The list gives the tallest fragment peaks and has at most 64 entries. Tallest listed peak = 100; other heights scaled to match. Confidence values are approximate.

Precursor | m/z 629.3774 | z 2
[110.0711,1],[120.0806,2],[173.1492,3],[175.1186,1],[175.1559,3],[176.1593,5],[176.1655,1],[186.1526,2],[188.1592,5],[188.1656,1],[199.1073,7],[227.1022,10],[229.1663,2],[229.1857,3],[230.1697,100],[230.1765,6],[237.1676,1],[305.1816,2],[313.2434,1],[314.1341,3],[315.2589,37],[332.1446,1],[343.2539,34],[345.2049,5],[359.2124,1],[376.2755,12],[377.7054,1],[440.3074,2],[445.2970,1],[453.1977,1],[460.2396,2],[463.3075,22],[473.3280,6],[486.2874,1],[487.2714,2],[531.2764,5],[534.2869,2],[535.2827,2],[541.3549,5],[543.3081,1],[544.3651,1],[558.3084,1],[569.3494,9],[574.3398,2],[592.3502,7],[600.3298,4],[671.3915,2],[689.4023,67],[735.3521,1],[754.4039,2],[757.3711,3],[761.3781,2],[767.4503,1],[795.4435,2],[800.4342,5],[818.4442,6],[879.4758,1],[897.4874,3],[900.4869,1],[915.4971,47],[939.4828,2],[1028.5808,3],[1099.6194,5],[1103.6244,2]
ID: [+229.1629]-LPEPESK[+229.1629] (0.99)
Formula: C51[13C]8H98N10[15N]2O17 | Calculated mass: 1256.7382 Da | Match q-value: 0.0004 | Measured neutral mass: 1256.740 Da
Interpreted peaks:
y1	376.28
y2	463.31
y3	592.35
y4	689.40
y4(2+)	345.20
y5	818.44
y6	915.50
b1	343.25
b2	440.31
b3	569.35
b5	795.44
y2-18	445.30
y3-18	574.34
y4-18	671.39
y5-18	800.43
y6-18	897.49
a1	315.26
a3	541.35
a5	767.45
internal PE-28	199.11
internal PE	227.10
internal PES	314.13
internal PEPE	453.20
cleaved tag	230.17

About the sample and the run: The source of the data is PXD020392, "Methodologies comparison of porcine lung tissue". Species: Sus scrofa domesticus. Sample details: material: lung tissue; tmt mix: control and hydrogen sulfide inhalation lung samples; fraction: fraction 4. Protease: trypsin. Data were collected with HCD fragmentation on Orbitrap Fusion Lumos.